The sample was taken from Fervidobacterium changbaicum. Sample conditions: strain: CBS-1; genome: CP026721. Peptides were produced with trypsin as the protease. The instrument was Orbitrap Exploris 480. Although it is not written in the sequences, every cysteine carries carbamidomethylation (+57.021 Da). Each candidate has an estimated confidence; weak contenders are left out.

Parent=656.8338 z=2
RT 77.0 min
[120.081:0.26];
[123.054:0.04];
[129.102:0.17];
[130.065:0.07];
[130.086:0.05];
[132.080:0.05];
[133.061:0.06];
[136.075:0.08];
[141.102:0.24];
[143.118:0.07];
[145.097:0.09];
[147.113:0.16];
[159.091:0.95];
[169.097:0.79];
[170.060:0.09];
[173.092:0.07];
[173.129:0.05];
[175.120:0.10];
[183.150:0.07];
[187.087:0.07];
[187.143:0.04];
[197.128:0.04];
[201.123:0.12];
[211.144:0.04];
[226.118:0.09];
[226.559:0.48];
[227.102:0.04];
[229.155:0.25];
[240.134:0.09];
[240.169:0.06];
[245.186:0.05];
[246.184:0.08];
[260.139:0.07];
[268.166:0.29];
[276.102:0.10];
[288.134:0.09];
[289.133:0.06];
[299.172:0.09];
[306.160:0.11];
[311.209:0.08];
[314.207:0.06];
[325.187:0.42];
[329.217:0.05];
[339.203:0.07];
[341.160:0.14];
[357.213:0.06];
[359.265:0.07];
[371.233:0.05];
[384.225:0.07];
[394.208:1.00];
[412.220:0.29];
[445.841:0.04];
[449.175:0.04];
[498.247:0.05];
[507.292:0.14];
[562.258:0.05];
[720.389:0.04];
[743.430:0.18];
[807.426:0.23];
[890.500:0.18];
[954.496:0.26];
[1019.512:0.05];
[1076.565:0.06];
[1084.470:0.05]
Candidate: ATWFSDM(+15.99)VLVK
Probability correct: 0.99
Explained intensity: 34%
Protein's organism: Fervidobacterium changbaicum
Neutral mass: 1311.653 Da
Peptide ends: one end was not made by the enzyme
Residues the ladder does not order: A1-T2, D6-V8
Annotated peaks: y1 = 147.113; y2 = 246.184; y3 = 359.265; y6 = 720.389; y7 = 807.426; y8 = 954.496; b2 = 173.092; y1-H2O = 129.102; y1-NH3 = 130.086; y2-NH3 = 229.155; y7-CH4SO = 743.430; y8-CH4SO = 890.500; b3-H2O = 341.160; a2 = 145.097; immonium F = 120.081; immonium W = 159.091